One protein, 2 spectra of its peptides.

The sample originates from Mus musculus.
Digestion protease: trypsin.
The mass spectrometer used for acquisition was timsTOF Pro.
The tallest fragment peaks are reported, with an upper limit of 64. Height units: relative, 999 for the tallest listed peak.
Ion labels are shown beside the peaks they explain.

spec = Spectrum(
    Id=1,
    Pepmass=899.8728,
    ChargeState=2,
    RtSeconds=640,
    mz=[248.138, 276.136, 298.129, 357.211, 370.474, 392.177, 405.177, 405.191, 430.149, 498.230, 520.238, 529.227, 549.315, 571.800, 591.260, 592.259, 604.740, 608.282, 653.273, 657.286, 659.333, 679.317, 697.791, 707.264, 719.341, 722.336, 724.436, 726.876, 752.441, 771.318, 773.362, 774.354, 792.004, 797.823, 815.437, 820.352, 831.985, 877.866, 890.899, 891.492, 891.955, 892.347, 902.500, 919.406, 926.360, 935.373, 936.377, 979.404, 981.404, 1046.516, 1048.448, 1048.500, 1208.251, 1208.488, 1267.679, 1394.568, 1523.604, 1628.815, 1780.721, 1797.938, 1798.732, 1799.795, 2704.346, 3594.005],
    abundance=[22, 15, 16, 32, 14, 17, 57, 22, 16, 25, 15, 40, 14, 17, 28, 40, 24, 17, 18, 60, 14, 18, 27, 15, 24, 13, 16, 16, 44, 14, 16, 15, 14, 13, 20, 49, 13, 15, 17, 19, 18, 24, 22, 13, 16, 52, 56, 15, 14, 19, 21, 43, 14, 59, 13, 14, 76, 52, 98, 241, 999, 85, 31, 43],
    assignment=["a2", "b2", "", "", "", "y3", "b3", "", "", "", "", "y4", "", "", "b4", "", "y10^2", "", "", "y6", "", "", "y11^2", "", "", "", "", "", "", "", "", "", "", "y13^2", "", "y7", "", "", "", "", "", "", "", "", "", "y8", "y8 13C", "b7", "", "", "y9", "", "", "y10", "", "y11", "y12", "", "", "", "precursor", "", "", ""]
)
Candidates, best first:
* [Carbamidomethyl]-FAEWC[Carbamidomethyl]LDYGAHGC[Carbamidomethyl]R [0.90]

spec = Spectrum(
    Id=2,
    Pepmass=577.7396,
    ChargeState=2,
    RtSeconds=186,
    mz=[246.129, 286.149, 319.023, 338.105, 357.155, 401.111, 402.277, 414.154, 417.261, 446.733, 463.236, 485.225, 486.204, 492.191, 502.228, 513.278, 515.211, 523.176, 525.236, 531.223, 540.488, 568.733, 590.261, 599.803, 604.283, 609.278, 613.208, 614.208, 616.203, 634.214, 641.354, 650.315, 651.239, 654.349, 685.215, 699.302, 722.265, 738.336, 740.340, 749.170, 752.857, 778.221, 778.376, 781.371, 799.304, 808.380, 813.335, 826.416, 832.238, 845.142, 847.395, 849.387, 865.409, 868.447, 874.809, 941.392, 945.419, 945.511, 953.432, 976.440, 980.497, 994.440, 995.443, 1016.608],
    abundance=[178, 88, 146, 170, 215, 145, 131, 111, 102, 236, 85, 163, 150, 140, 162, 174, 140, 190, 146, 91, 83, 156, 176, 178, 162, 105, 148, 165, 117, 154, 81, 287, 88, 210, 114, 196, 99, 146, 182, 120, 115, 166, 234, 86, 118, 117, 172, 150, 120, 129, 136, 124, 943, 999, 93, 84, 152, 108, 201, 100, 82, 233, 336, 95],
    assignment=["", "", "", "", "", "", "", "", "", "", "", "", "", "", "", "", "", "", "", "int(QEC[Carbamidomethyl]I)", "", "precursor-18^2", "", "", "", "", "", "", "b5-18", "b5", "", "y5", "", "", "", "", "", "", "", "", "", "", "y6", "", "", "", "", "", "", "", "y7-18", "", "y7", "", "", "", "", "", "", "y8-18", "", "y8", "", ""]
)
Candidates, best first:
* C[Carbamidomethyl]ESQEC[Carbamidomethyl]ITK [0.99]

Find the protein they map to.
LanC-like protein 2 (Lancl2, Q9JJK2).

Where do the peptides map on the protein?
CESQECITK (169-177), FAEWCLDYGAHGCR (396-409).

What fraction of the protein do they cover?
5% of the sequence (23 out of 450 residues).